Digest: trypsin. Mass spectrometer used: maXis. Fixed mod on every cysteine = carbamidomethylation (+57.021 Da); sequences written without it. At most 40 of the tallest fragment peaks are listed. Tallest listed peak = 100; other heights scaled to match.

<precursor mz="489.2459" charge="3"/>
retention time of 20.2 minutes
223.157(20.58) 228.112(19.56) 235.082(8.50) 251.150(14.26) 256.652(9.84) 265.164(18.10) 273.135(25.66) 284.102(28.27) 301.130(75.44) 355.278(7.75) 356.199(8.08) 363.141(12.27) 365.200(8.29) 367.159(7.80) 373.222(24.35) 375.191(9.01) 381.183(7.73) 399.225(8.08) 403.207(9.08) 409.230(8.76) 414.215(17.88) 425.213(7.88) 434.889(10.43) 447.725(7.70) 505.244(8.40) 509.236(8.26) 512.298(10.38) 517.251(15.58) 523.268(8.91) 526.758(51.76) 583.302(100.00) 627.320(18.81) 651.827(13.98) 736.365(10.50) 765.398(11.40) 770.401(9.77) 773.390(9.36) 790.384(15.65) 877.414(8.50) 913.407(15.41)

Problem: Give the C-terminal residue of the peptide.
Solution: Residue: arginine (R).

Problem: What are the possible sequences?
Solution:
1. YHLGTSYDRPTR (secure, 99%)

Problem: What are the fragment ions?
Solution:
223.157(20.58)[internal HL-CO] 228.112(19.56)[n/a] 235.082(8.50)[n/a] 251.150(14.26)[internal HL] 256.652(9.84)[y4-NH3²⁺] 265.164(18.10)[y4²⁺] 273.135(25.66)[a2] 284.102(28.27)[n/a] 301.130(75.44)[b2] 355.278(7.75)[n/a] 356.199(8.08)[n/a] 363.141(12.27)[n/a] 365.200(8.29)[n/a] 367.159(7.80)[n/a] 373.222(24.35)[y3] 375.191(9.01)[n/a] 381.183(7.73)[n/a] 399.225(8.08)[n/a] 403.207(9.08)[n/a] 409.230(8.76)[n/a] 414.215(17.88)[b3] 425.213(7.88)[n/a] 434.889(10.43)[y11³⁺] 447.725(7.70)[y7²⁺] 505.244(8.40)[n/a] 509.236(8.26)[n/a] 512.298(10.38)[y4-NH3] 517.251(15.58)[n/a] 523.268(8.91)[n/a] 526.758(51.76)[y9²⁺] 583.302(100.00)[y10²⁺] 627.320(18.81)[y5-NH3] 651.827(13.98)[y11²⁺] 736.365(10.50)[n/a] 765.398(11.40)[n/a] 770.401(9.77)[n/a] 773.390(9.36)[n/a] 790.384(15.65)[y6-NH3] 877.414(8.50)[y7-NH3] 913.407(15.41)[n/a]